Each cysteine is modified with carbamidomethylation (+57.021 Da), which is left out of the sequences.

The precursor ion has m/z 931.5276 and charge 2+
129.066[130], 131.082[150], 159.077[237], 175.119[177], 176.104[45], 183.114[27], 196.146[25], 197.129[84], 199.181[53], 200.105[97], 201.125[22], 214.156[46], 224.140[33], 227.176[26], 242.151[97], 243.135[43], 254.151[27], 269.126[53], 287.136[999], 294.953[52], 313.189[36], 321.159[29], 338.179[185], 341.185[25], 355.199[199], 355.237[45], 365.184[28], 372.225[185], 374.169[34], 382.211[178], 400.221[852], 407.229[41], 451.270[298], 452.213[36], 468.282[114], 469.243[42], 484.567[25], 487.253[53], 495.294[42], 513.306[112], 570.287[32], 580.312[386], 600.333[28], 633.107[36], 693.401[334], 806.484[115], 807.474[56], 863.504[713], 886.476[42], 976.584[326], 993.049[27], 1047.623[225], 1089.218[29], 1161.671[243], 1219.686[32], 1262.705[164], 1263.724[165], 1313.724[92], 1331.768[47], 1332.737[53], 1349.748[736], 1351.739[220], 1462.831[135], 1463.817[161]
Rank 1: SAQLISTNALGLLELYR
Confidence: 0.99
Mods: none
Monoisotopic mass: 1861.0309 Da
Mass error: +5.2 ppm
Matched intensity: 80%
Bonds covered: 15 of 16
Protein match: Bile acid-CoA:amino acid N-acyltransferase (BAAT, Q14032)
Position in protein: 281-297
Organism: Homo sapiens
Observed mass: 1861.041 Da
Assignments: 131.082 = a2 | 159.077 = b2 | 175.119 = y1 | 183.114 = int. IS-18 | 199.181 = int. LI-28 | 200.105 = int. AQ | 201.125 = int. IS | 214.156 = int. QL-28 | 227.176 = int. LI | 242.151 = int. QL | 243.135 = int. LE | 269.126 = b3-18 | 287.136 = b3 | 313.189 = int. AQL | 321.159 = y2-17 | 338.179 = y2 | 355.237 = int. QLI | 372.225 = a4 | 374.169 = int. STNA | 382.211 = b4-18 | 400.221 = b4 | 451.270 = y3 | 495.294 = b5-18 | 513.306 = b5 | 580.312 = y4 | 600.333 = b6 | 693.401 = y5 | 806.484 = y6 | 863.504 = y7 | 886.476 = b9 | 976.584 = y8 | 1047.623 = y9 | 1161.671 = y10 | 1262.705 = y11 | 1332.737 = y12-17 | 1349.748 = y12 | 1462.831 = y13

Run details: Taxonomy: Homo sapiens. Acquired with HCD fragmentation.